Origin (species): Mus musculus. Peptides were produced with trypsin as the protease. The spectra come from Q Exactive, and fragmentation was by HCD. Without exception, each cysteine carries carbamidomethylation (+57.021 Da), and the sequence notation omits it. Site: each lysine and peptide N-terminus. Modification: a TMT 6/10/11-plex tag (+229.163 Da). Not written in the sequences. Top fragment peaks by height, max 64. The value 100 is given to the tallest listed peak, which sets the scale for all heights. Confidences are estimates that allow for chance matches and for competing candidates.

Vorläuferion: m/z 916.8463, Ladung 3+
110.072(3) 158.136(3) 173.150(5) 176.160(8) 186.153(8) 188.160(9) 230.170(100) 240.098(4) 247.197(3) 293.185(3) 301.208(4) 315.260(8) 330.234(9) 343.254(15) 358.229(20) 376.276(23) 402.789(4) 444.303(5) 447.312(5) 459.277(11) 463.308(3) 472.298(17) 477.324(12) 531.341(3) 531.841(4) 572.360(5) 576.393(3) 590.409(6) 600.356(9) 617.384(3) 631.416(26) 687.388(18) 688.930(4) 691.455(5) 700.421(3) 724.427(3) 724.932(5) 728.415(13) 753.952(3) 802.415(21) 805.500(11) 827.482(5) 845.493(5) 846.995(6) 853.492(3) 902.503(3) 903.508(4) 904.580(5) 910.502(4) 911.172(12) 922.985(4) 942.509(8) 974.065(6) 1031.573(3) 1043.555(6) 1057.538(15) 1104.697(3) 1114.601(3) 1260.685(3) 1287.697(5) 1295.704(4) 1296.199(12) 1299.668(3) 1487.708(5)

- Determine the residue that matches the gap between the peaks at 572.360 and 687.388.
  The distance between the peaks is 115.028, which fits the residue mass of aspartate (D), 115.027.

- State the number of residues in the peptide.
  A total of 18 residues.

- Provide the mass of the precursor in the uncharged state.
  Evaluating 3 × (m/z − 1.00728) gives 2747.517 Da.

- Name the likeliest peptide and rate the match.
  QTLDDLQAEEDKVNTLTK
Assignment confidence: 0.99

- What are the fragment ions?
  230.17 [tag ion], 330.23 [a1], 358.23 [b1], 376.28 [y1], 459.28 [b2], 477.32 [y2], 572.36 [b3], 590.41 [y3], 631.42 [y7²⁺], 687.39 [b4], 688.93 [y8²⁺], 691.46 [y4], 802.42 [b5], 805.50 [y5], 853.49 [y11²⁺], 911.17 [p-NH3³⁺], 922.99 [b12²⁺], 974.07 [y13²⁺], 1031.57 [y14²⁺], 1043.56 [b7], 1114.60 [b8], 1487.71 [b11]

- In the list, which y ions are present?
  y1, y2, y3, y4, y5, y7, y8, y11, y13 and y14.

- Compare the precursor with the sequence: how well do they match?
  We calculate m/z 916.8460, so the error is +0.3 ppm.

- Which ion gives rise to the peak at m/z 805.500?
  The peak at m/z 805.500 is the ion y5, which here means the last 5 residues (NTLTK), charge 1+.